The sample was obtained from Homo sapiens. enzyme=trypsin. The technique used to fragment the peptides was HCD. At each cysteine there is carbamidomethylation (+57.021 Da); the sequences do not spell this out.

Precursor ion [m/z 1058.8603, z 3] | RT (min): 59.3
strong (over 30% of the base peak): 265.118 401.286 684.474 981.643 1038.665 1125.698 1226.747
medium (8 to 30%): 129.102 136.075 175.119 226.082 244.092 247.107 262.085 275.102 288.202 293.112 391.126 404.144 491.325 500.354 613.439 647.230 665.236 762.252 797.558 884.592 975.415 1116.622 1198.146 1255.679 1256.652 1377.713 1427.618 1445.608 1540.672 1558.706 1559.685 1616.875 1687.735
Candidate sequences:
1. EYENEDYFNKLIENM[+15.9949]TSGPSLALVLLR	99%
Elemental formula: C141H220N34O47S | Calculated mass: 3173.5591 Da | Error: -0.0 ppm | Intensity explained: 91% | Cleavages seen: 19 of 26 | From protein: Thioredoxin domain-containing protein 3 (NME8, Q8N427) | Location: 364-390 | Neutral mass: 3173.559 Da | Order taken from the database: E1-Y2, E3-E5, F8-L11, N14-M15
Fragment annotation: 136.075 immonium Y, 175.119 y1, 226.082 internal EN-H2O, 244.092 internal EN, 262.085 internal NM[+15.9949], 265.118 a2, 275.102 b2-H2O, 288.202 y2, 293.112 b2, 391.126 internal ENM[+15.9949], 401.286 y3, 404.144 b3-H2O, 491.325 y9++, 500.354 y4, 613.439 y5, 647.230 b5-H2O, 665.236 b5, 684.474 y6, 762.252 b6-H2O, 797.558 y7, 884.592 y8, 981.643 y9, 1038.665 y10, 1116.622 y20++, 1125.698 y11, 1198.146 y21++, 1226.747 y12, 1255.679 y22++, 1427.618 b11-H2O, 1445.608 b11, 1558.706 b12, 1616.875 y15, 1687.735 b13